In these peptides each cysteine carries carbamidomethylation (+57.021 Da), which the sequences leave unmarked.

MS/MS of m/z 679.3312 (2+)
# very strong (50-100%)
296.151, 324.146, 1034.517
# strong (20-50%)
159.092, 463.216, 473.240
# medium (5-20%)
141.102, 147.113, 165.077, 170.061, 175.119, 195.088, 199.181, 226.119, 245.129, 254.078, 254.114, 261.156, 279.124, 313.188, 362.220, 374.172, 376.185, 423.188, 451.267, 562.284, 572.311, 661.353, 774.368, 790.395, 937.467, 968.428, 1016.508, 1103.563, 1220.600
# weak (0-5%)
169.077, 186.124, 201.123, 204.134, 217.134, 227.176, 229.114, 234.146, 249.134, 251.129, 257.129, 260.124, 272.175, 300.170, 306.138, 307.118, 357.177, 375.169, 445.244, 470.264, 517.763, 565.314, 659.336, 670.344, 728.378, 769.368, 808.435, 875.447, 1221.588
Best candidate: HWPFEVVSDGGK (99%)
Elemental formula: C63H88N16O18
Share of listed intensity explained: 67%
Source protein: Heat shock 70 kDa protein cognate 4 (BmHSC70-4, Q8N0P2)
Protein positions: 89-100
Residues whose order the peaks leave open: none
Ions assigned: {"147.113": "y(1)", "159.092": "imm W", "186.124": "y(2)-H2O", "204.134": "y(2)", "217.134": "int. PF-CO", "245.129": "int. PF", "261.156": "y(3)", "296.151": "a(2)", "306.138": "b(2)-H2O", "324.146": "b(2)", "374.172": "int. PFE", "376.185": "y(4)", "463.216": "y(5)", "473.240": "int. PFEV", "517.763": "y(10)²⁺", "562.284": "y(6)", "572.311": "int. PFEVV", "661.353": "y(7)", "790.395": "y(8)", "937.467": "y(9)", "1016.508": "y(10)-H2O", "1034.517": "y(10)", "1220.600": "y(11)"}

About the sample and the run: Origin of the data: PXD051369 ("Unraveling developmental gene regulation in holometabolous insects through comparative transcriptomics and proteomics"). Sample: Bombyx mori. Sample details: material: whole animal; time: egg, freshly laid (white); stage: egg. The peptides come from proteins digested with trypsin. Which instrument and fragmentation? Orbitrap Exploris 480 and HCD.